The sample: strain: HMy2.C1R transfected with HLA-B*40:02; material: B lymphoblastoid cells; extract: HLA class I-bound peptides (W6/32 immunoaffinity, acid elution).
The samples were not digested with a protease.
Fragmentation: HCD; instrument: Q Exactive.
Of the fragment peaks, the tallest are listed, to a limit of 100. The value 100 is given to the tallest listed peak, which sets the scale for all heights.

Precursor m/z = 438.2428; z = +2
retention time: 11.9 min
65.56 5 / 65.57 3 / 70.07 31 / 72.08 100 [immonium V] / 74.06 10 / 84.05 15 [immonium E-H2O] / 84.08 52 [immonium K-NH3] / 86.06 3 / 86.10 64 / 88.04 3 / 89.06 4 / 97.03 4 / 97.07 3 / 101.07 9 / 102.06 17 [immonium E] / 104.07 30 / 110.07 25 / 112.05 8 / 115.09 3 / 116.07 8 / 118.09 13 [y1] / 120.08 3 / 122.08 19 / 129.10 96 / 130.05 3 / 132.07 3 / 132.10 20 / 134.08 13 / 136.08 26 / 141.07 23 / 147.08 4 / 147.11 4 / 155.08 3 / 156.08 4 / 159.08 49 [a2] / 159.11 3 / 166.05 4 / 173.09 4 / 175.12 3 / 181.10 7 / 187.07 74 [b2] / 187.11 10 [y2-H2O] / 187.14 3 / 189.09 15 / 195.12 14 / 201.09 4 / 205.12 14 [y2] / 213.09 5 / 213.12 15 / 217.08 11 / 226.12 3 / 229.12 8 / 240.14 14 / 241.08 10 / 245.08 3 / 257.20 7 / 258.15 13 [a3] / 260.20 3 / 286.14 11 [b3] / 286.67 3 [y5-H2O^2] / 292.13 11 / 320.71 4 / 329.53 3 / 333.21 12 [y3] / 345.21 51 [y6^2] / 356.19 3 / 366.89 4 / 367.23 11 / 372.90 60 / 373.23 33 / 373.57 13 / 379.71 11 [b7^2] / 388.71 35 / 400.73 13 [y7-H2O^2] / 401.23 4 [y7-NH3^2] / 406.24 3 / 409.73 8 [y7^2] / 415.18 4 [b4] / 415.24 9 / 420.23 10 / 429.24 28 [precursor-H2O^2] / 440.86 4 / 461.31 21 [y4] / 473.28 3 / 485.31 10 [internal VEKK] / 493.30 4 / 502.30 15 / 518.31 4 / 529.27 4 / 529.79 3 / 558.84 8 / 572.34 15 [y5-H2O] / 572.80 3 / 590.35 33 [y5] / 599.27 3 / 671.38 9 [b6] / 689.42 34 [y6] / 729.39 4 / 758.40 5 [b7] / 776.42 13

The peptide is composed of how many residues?
The peptide is 8 residues long.

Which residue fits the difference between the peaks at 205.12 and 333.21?
Here the gap is 128.09, a match for lysine (K) with its residue mass of 128.09.

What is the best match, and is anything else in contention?
GEVEKKSV
Posterior probability: 0.90
Not ruled out: none

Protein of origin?
Spliceosome-associated protein CWC27 homolog (CWC27, Q6UX04), residues 303 to 310.

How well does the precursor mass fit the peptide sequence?
From the calculated m/z, 438.2453, an error of -5.6 ppm follows.

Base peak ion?
The peak at m/z 72.08 is immonium V: the immonium ion of valine.

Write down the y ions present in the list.
y1, y2, y3, y4, y5, y6 and y7.